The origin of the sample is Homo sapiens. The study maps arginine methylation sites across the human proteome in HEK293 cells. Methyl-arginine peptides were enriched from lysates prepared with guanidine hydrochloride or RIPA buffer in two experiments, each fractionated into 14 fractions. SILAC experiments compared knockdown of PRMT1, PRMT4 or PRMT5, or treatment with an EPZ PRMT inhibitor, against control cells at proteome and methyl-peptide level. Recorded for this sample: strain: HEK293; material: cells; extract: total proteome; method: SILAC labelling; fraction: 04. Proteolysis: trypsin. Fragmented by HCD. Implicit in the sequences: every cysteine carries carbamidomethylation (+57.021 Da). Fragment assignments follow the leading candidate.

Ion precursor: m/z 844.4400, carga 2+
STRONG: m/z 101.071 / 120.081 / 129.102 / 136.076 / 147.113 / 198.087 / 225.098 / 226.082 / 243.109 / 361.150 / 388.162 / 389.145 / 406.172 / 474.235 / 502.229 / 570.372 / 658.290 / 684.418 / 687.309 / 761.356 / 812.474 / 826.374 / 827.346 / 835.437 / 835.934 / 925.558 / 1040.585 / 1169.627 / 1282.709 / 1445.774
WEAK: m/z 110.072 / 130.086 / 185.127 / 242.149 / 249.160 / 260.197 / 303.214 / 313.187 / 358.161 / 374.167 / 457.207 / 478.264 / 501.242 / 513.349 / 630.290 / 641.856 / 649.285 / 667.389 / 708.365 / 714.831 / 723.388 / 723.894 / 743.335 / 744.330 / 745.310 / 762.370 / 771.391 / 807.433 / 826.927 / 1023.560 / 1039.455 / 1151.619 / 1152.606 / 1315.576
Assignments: 101.07 is a1, 129.10 is y1-18, 130.09 is y1-17, 136.08 is imm(Y), 147.11 is y1, 225.10 is b2-18, 226.08 is b2-17, 242.15 is internal-LQ, 243.11 is b2, 303.21 is y2, 358.16 is internal-IED, 388.16 is b3-18, 389.15 is b3-17, 406.17 is b3, 501.24 is b4-18, 502.23 is b4-17, 513.35 is y4, 570.37 is y5, 630.29 is b5-18, 641.86 is y11(2+), 667.39 is y6-17, 684.42 is y6, 723.39 is y12(2+), 723.89 is y12(2+) isotope, 745.31 is b6-18, 771.39 is b13(2+), 812.47 is y7, 835.44 is parent-18(2+), 835.93 is parent-17(2+), 925.56 is y8, 1023.56 is y9-17, 1040.59 is y9, 1151.62 is y10-18, 1152.61 is y10-17, 1169.63 is y10, 1282.71 is y11, 1445.77 is y12
Rank 1: QNYIEDLQNGPIRK
Confidence: 99%
Also possible: none
Elemental formula: C73H118N22O24
Calculated mass: 1686.8689 Da
Precursor error: -2.1 ppm
Intensity explained: 69%
From protein: RNA/RNP complex-1-interacting phosphatase (DUSP11, O75319)
Protein's organism: Homo sapiens
Precursor neutral mass: 1686.865 Da
Residues the ladder does not order: Q1-N2, P11-I12